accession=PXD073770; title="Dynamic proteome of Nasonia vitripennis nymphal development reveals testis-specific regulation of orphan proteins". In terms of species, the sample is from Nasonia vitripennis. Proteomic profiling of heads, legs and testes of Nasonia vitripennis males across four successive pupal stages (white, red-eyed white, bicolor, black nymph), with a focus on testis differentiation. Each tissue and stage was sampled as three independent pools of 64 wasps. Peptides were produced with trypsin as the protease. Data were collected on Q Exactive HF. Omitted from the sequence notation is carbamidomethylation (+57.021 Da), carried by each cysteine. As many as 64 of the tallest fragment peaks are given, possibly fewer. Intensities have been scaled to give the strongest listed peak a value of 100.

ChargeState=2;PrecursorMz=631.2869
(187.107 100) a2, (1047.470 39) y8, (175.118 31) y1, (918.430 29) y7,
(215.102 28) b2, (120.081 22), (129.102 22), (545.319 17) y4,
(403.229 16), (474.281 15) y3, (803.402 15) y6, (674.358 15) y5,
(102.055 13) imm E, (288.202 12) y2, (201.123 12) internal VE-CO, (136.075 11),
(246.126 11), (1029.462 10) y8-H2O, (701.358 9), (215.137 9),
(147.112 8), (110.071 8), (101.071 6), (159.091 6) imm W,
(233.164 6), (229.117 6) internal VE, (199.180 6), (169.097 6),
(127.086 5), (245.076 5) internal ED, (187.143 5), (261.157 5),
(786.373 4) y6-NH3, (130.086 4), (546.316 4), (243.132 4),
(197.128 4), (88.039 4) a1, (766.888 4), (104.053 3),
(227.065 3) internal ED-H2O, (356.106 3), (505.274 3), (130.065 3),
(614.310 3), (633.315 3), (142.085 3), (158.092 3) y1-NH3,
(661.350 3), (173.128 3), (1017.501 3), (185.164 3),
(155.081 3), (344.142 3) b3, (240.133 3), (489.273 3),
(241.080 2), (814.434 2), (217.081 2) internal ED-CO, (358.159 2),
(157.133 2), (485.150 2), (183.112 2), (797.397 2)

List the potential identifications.
DVEDEEAWIR, high

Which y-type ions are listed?
y1, y2, y3, y4, y5, y6, y7 and y8.

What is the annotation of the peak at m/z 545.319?
The ion y4 gives the peak at m/z 545.319; it corresponds to the last 4 residues (AWIR), charge 1+.

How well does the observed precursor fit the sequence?
Computed m/z 631.2884, giving -2.4 ppm error.

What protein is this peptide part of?
Spectrin alpha chain (A0A7M7IPM5), residues 797 to 806 (not unique: other genes encoding it, 1).